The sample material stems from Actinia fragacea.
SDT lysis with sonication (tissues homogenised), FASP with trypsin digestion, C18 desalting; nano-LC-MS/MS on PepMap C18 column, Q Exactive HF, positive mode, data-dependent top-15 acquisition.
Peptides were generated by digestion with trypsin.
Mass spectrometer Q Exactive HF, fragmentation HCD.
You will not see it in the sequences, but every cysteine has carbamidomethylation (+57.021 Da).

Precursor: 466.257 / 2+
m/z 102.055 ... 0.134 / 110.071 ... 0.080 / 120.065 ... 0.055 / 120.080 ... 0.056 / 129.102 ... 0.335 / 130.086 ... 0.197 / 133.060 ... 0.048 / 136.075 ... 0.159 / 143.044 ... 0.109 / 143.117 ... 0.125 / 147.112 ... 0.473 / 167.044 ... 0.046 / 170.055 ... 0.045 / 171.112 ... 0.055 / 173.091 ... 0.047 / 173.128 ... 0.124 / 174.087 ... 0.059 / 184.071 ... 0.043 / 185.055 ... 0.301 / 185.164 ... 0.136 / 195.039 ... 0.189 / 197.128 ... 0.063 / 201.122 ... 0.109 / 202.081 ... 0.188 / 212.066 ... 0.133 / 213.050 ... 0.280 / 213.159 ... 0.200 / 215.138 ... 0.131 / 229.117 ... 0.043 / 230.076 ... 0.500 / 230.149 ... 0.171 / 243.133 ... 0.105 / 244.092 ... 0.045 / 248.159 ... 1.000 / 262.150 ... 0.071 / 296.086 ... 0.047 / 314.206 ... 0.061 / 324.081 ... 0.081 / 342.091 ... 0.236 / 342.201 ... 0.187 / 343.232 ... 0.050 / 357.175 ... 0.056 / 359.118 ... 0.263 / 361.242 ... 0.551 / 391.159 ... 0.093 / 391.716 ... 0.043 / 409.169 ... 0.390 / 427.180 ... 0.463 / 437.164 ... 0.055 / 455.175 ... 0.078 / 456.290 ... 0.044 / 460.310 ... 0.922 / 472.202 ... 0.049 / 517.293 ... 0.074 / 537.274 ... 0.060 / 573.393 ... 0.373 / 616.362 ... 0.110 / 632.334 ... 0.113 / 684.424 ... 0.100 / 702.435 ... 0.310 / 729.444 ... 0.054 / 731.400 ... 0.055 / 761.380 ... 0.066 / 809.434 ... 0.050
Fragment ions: 460.310 -> y4, 573.393 -> y5 +L, 702.435 -> y6 +E, 230.076 -> b2 +ND, 359.118 -> b3 +E, 472.202 -> b4 +L, 684.424 -> y6-18, 212.066 -> b2-18, 213.050 -> b2-17, 342.091 -> b3-17, 455.175 -> b4-17, 202.081 -> a2, 314.206 -> LLS internal, 102.055 -> E immonium
Call: NDELLSKL, probability 40%
Measured neutral mass: 930.499 Da